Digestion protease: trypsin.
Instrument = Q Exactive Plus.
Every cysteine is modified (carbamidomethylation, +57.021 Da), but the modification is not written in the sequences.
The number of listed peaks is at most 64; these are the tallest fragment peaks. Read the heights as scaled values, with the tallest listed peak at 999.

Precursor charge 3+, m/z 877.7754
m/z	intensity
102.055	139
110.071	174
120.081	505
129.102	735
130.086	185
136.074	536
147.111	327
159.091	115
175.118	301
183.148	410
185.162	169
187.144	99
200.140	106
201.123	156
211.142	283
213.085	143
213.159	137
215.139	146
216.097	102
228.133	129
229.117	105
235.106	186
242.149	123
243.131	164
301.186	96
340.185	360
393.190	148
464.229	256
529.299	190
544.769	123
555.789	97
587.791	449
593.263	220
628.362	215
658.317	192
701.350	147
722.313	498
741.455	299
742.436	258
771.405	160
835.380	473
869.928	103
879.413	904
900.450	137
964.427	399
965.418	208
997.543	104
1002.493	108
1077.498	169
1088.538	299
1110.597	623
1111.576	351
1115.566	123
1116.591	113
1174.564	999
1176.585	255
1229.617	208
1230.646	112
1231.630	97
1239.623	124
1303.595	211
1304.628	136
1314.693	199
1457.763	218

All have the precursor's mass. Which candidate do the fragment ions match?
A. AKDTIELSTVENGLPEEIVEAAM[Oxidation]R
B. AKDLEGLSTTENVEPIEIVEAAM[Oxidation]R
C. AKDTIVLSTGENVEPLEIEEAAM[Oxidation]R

Final answer: C, AKDTIVLSTGENVEPLEIEEAAM[Oxidation]R.

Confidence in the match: 99%
Fragment ions: 102.055: Imm-E, 175.118: y1, 200.140: b2, 340.185: int(EPL), 393.190: y3, 464.229: y4, 529.299: b5, 555.789: y10-CH4SO²⁺, 587.791: y10²⁺, 593.263: y5, 628.362: b6, 658.317: y6-CH4SO, 722.313: y6, 741.455: b7, 964.427: y8, 1002.493: y18²⁺, 1111.576: b21-NH3²⁺, 1174.564: y10, 1229.617: b12, 1239.623: y11-CH4SO, 1303.595: y11, 1457.763: b14